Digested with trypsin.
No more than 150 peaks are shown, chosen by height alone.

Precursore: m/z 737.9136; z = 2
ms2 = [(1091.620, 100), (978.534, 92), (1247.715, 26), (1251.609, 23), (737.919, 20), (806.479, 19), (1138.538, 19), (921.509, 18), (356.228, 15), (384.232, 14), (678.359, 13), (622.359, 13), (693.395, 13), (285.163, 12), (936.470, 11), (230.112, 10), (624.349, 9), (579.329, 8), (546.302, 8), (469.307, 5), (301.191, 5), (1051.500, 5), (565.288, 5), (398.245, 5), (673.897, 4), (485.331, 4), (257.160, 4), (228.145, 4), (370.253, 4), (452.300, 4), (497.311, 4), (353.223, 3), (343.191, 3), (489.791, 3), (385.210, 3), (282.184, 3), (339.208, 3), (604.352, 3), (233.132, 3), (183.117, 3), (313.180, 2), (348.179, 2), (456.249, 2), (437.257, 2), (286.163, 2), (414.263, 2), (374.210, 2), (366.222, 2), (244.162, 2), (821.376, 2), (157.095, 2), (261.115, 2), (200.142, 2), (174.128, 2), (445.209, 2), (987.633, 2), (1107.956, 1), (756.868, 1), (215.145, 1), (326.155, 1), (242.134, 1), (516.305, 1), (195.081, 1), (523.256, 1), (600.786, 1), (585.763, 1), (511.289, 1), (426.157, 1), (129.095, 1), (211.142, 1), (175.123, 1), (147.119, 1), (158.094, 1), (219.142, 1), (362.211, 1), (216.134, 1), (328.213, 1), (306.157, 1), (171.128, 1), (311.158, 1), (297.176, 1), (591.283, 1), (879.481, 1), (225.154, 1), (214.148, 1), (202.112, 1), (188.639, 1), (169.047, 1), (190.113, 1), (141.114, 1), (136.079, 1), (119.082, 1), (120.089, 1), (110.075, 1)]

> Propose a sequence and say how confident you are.
GAVGVLGDLAHALGPK
Estimated probability: 99%

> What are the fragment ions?
157.095 (internal-VG); 200.142 (a3); 244.162 (y2); 301.191 (y3); 414.263 (y4); 469.307 (a6); 497.311 (b6); 546.302 (y11++); 622.359 (y6); 624.349 (y13++); 673.897 (y14++); 693.395 (y7); 737.919 (precursor++); 806.479 (y8); 921.509 (y9); 978.534 (y10); 1091.620 (y11); 1247.715 (y13)

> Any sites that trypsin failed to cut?
Missed cleavages: none.

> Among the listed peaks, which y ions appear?
y2, y3, y4, y6, y7, y8, y9, y10, y11, y13 and y14.

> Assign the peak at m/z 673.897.
The ion observed at m/z 673.897 is y14++. It represents the last 14 residues (VGVLGDLAHALGPK), charge 2+.

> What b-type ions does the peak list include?
b6.